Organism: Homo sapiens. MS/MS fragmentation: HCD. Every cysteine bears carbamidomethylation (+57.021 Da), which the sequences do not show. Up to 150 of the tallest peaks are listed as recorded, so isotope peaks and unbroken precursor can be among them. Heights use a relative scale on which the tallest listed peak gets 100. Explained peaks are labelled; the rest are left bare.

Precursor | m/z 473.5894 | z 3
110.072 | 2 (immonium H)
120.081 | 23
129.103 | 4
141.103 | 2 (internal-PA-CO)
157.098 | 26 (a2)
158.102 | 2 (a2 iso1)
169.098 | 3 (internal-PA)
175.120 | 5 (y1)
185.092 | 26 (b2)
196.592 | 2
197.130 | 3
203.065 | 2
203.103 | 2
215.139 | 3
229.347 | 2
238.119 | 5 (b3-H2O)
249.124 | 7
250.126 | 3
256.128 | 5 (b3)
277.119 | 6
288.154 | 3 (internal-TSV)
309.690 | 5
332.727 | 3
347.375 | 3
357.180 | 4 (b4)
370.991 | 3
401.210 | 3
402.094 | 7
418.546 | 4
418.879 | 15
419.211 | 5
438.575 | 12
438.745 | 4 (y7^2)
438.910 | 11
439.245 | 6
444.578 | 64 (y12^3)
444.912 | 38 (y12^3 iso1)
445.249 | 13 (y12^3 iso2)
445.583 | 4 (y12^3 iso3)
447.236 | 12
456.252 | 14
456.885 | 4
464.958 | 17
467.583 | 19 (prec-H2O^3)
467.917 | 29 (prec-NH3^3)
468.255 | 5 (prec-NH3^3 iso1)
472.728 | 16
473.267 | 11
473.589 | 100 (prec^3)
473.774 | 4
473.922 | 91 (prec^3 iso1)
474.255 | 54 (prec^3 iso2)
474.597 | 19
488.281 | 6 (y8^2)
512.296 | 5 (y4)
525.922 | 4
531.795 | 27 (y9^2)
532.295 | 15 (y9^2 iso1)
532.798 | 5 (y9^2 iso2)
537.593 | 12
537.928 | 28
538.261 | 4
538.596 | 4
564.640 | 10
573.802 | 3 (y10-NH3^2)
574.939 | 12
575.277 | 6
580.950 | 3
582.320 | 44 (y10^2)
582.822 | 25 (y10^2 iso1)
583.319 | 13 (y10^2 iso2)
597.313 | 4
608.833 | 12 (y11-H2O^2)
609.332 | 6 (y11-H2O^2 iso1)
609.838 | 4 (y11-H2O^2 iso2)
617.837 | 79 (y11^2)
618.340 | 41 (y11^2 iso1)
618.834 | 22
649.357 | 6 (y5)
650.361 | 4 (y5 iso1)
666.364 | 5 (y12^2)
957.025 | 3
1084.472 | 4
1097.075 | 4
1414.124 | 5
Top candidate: SPATSVVQHSHLR
Confidence: 99%
Modified residues: none
Precursor error: +2.6 ppm
Bond coverage: 9 of 12
Protein match: BTB/POZ domain-containing protein KCTD3 (KCTD3, Q9Y597)
Taxon: Homo sapiens
Residues the ladder does not order: V7-Q8, S10-L12